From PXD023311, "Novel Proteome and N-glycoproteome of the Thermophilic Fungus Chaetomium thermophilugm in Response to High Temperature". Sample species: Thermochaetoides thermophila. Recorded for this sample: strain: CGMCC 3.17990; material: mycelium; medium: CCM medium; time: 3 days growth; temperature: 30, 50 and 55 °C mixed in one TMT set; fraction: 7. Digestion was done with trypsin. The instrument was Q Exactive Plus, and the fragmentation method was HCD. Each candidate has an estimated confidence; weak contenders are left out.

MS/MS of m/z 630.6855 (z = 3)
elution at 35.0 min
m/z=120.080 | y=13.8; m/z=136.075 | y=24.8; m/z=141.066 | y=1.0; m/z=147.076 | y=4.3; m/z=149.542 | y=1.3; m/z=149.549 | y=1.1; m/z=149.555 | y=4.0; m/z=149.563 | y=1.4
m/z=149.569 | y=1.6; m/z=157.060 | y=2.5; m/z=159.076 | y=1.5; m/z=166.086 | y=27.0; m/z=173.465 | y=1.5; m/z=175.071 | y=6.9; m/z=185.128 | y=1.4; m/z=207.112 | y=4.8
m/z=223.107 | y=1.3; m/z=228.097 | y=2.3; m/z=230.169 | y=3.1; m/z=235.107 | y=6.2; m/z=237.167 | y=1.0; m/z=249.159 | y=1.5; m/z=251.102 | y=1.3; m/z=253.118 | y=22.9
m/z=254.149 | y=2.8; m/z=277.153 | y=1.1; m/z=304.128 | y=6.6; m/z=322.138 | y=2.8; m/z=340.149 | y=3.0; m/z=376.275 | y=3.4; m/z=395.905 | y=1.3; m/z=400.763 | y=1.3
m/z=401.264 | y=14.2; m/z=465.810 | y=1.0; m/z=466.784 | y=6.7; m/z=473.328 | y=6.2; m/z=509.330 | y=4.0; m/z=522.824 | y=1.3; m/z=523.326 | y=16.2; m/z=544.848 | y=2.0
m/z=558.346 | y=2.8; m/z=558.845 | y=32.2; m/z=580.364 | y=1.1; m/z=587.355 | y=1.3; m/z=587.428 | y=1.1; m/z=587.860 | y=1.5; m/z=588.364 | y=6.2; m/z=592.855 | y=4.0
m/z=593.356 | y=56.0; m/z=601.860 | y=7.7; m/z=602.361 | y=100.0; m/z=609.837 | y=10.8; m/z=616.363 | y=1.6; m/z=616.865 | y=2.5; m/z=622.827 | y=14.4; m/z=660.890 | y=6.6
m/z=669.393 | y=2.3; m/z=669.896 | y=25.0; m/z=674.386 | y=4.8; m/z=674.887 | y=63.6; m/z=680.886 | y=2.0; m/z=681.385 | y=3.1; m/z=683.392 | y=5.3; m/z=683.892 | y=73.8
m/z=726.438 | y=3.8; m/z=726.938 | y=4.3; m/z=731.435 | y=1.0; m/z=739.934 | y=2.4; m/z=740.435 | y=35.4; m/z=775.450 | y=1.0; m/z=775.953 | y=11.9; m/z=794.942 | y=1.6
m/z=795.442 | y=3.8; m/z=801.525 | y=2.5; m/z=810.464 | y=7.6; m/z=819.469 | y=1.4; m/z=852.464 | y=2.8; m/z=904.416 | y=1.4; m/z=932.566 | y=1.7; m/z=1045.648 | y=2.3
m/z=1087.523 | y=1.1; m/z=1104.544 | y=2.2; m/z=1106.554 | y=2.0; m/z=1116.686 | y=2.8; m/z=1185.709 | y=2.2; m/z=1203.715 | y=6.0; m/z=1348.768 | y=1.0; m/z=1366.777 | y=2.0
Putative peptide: (tmt)-K(tmt)VDMLASYLASSF
How sure: 0.99
PTMs: a TMT 6/10/11-plex tag on the N-terminus and a TMT 6/10/11-plex tag on K1
Chemical formula: C81[13C]8H142N16[15N]2O24S
Mass error: -1.5 ppm
Bonds covered: 11 of 12
Source protein: 60S ribosomal protein L6 (CTHT_0009640, G0S0D6)
Organism: Chaetomium thermophilum
Precursor neutral mass: 1889.035 Da
Order not shown by the fragments: V2-D3
Fragment ions: imm. F (120.08); imm. Y (136.08); int. AS-18 (141.07); int. SS-28 (147.08); int. SS-18 (157.06); int. AS (159.08); y1 (166.09); int. SS (175.07); int. LA (185.13); int. SY-28 (223.11); cleaved tag (230.17); y2-18 (235.11); int. YL-28 (249.16); int. SY (251.10); y2 (253.12); int. YL (277.15); y3-18 (322.14); y3 (340.15); b3(2+) (401.26); b4(2+) (466.78); b5(2+) (523.33); b6(2+) (558.85); b1 (587.43); b7-18(2+) (593.36); b7(2+) (602.36); b8-18(2+) (674.89); b8(2+) (683.89); b9-18(2+) (731.44); b9(2+) (740.44); b10(2+) (775.95); b3 (801.53); b11-18(2+) (810.46); b11(2+) (819.47); b4 (932.57); b5 (1045.65); b6 (1116.69); b7-18 (1185.71); b7 (1203.72); b8-18 (1348.77); b8 (1366.78)